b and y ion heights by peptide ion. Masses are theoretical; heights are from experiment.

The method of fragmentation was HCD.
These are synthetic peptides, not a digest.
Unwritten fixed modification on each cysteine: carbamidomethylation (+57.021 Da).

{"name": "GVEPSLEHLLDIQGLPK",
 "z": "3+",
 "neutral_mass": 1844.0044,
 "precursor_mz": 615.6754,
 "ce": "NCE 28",
 "productMz": [147.113, 157.097, 244.166, 286.140, 414.271, 542.330, 567.338, 631.859, 655.414, 688.401, 731.917, 770.441, 780.443, 844.965, 883.525, 996.609, 1133.668],
 "int": [25, 299, 140, 94, 54, 20, 38, 62, 36, 42, 91, 83, 999, 227, 48, 21, 22],
 "ion": ["y1", "b2", "y2", "b3", "y4", "y5", "y10++", "y11++", "y6", "y12++", "y13++", "y7", "y14++", "y15++", "y8", "y9", "y10"]}

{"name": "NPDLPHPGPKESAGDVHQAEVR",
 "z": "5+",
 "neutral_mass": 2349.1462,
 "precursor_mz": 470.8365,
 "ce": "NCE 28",
 "productMz": [175.119, 212.103, 274.187, 370.196, 403.230, 419.730, 474.267, 477.244, 505.754, 508.258, 527.266, 537.267, 541.273, 559.617, 584.789, 602.326, 605.303, 637.654, 675.348, 713.358, 739.385, 838.921],
 "int": [149, 71, 222, 207, 116, 981, 301, 89, 358, 224, 437, 84, 228, 999, 307, 420, 150, 493, 92, 121, 106, 226],
 "ion": ["y1", "b2", "y2", "y6++", "y3", "y7++", "y4", "y8++", "y9++", "y14+++", "y15+++", "b5", "y10++", "y16+++", "y11++", "y5", "y17+++", "y18+++", "y19+++", "y13++", "y6", "y16++"]}

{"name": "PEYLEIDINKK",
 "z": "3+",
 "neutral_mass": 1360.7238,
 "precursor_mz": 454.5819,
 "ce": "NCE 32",
 "productMz": [147.113, 195.129, 227.103, 251.671, 275.208, 309.184, 365.727, 389.251, 390.166, 430.248, 486.790, 502.335, 503.250, 568.322, 608.316, 617.362, 632.293, 632.843, 730.446, 745.377, 859.488, 972.572],
 "int": [73, 5, 685, 115, 205, 101, 97, 453, 999, 14, 44, 383, 414, 32, 3, 818, 443, 17, 208, 20, 127, 52],
 "ion": ["y1", "y3++", "b2", "y4++", "y2", "y5++", "y6++", "y3", "b3", "y7++", "y8++", "y4", "b4", "y9++", "b10++", "y5", "b5", "y10++", "y6", "b6", "y7", "y8"]}

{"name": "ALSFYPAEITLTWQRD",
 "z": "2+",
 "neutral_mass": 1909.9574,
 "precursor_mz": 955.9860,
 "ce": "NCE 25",
 "productMz": [185.128, 272.160, 290.146, 418.204, 419.229, 582.292, 604.284, 665.344, 679.345, 705.331, 746.875, 818.416, 820.409, 863.925, 879.425, 919.463, 920.467, 992.509, 1032.547, 1093.556, 1161.590, 1206.641, 1232.627, 1329.680, 1492.743, 1493.767, 1639.812],
 "int": [56, 67, 28, 47, 85, 142, 91, 212, 17, 138, 174, 59, 23, 18, 25, 141, 25, 13, 83, 17, 52, 14, 54, 999, 106, 34, 11],
 "ion": ["b2", "b3", "y2", "y3", "b4", "b5", "y4", "y11++", "b6", "y5", "y12++", "y6", "y13++", "y14++", "b8", "y7", "y15++", "b9", "y8", "b10", "y9", "b11", "y10", "y11", "y12", "b13", "y13"]}

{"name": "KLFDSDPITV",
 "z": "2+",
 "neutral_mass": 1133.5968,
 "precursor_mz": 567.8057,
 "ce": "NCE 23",
 "productMz": [118.086, 219.134, 242.186, 389.255, 402.200, 429.271, 458.742, 504.282, 509.266, 544.298, 591.314, 706.341, 803.393, 893.425, 916.477, 1017.525],
 "int": [92, 739, 7, 15, 106, 31, 39, 17, 280, 5, 8, 179, 141, 4, 999, 163],
 "ion": ["y1", "y2", "b2", "b3", "b7++", "y4", "b8++", "b4", "b9++", "y5", "b5", "b6", "b7", "y8", "b8", "b9"]}

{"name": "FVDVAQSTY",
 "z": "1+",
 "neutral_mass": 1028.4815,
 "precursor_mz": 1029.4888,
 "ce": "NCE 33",
 "productMz": [182.081, 247.144, 283.129, 362.171, 370.161, 461.239, 498.219, 532.277, 660.335, 747.367],
 "int": [78, 251, 94, 999, 63, 164, 35, 101, 24, 13],
 "ion": ["y1", "b2", "y2", "b3", "y3", "b4", "y4", "b5", "b6", "b7"]}

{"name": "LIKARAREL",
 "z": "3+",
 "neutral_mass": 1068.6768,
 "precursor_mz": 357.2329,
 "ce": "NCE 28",
 "productMz": [132.102, 227.175, 322.696, 358.214, 422.262, 469.798, 478.804, 488.283, 715.421],
 "int": [3, 13, 2, 42, 999, 3, 776, 15, 2],
 "ion": ["y1", "b2", "y5++", "y6++", "y7++", "b8++", "y8++", "y4", "y6"]}

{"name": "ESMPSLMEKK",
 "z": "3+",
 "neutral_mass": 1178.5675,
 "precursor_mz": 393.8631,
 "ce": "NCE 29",
 "productMz": [147.113, 217.082, 268.149, 275.208, 324.691, 368.207, 404.250, 416.733, 482.254, 535.291, 648.375, 735.407, 832.460],
 "int": [212, 34, 9, 280, 25, 66, 105, 999, 55, 333, 263, 601, 186],
 "ion": ["y1", "b2", "y4++", "y2", "y5++", "y6++", "y3", "y7++", "y8++", "y4", "y5", "y6", "y7"]}

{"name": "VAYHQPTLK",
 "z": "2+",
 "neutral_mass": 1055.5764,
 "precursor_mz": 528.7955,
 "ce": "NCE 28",
 "productMz": [147.113, 171.113, 260.197, 334.176, 361.245, 362.211, 399.201, 443.743, 458.297, 471.235, 479.261, 586.356, 599.294, 723.415, 797.394, 886.478, 910.478, 957.515],
 "int": [460, 230, 123, 33, 44, 526, 40, 999, 516, 135, 915, 261, 334, 576, 123, 494, 184, 174],
 "ion": ["y1", "b2", "y2", "b3", "y3", "y6++", "b7++", "y7++", "y4", "b4", "y8++", "y5", "b5", "y6", "b7", "y7", "b8", "y8"]}